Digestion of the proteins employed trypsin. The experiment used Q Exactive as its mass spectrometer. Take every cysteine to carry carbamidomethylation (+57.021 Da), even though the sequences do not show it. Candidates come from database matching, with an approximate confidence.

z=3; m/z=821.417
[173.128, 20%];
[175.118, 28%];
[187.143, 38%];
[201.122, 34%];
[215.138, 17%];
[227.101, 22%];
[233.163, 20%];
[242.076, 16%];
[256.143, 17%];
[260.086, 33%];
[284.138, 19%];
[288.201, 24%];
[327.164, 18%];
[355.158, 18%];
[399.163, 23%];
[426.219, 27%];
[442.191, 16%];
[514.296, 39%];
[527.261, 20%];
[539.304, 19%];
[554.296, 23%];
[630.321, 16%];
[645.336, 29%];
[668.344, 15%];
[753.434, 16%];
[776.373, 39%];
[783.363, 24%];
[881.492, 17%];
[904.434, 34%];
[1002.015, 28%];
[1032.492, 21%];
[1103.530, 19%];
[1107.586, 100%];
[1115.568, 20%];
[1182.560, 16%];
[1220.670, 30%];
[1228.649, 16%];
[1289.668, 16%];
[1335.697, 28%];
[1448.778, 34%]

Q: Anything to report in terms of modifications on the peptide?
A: No, none to report.

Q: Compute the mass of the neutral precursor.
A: Neutral mass = 3 × (m/z − 1.00728) = 2461.229 Da.

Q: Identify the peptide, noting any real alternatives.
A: {"GDSLSPWDGVLDLPEQTLIHNR": 0.99}

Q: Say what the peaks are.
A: 173.128 internal-SL-CO; 175.118 y1; 187.143 internal-TL-CO; 201.122 internal-SL; 215.138 internal-TL; 227.101 internal-PE; 242.076 b3-H2O; 256.143 internal-PW-CO; 260.086 b3; 284.138 internal-PW; 355.158 b4-H2O; 399.163 internal-PWD; 426.219 y3; 442.191 b5-H2O; 539.304 y4; 554.296 y9++; 753.434 y6; 881.492 y7; 1002.015 y17++; 1107.586 y9; 1220.670 y10; 1335.697 y11; 1448.778 y12

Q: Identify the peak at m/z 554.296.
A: m/z 554.296 is y9++: the last 9 residues (PEQTLIHNR), charge 2+.

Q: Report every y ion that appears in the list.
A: y1, y3, y4, y6, y7, y9, y10, y11, y12 and y17.

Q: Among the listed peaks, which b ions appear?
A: b3.